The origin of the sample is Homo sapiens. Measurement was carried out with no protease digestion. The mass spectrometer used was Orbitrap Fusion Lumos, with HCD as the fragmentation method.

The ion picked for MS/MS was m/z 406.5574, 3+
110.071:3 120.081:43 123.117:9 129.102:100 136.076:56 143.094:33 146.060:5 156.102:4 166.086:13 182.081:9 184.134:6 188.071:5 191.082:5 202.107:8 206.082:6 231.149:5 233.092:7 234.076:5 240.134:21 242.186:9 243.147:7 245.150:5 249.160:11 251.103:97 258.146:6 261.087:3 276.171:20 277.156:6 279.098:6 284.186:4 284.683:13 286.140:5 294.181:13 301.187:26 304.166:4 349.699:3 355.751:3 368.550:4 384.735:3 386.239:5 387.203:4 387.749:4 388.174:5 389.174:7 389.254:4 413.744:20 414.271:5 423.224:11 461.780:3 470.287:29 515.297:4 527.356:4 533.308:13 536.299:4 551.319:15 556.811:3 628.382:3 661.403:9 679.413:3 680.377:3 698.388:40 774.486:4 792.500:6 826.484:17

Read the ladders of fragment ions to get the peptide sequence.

The neutral mass is 1216.650 Da for the 3+ precursor at m/z 406.5574.

y series | from C-terminus | start H2O + H+ (19.018):
y1 166.086: +147.068 = F
y2 294.181: +128.095 = K
y3 423.224: +129.043 = E
y4 551.319: +128.095 = K
y5 698.388: +147.069 = F
y6 826.484: +128.096 = K
Remainder from the last y ion to MH+: 391.17 = a stretch of undetermined residues

That gives <391.17>KFKEKF; these steps do not settle the rest.

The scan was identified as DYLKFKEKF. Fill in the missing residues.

- DYL: calculated 391.174, observed 391.17
The whole peptide comes to 1216.649 Da, against 1216.650 measured.

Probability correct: 0.99
Identified fragments: 166.086 y1 | 294.181 y2 | 423.224 y3 | 551.319 y4 | 698.388 y5 | 349.699 y5++ | 826.484 y6 | 413.744 y6++ | 470.287 y7++ | 279.098 b2 | 276.171 y2-H2O | 277.156 y2-NH3 | 533.308 y4-H2O | 680.377 y5-H2O | 261.087 b2-H2O | 251.103 a2 | 240.134 int(KE-H2O) | 242.186 int(LK) | 258.146 int(KE) | 386.239 int(KEK) | 389.254 int(LKF) | 120.081 imm. F | 136.076 imm. Y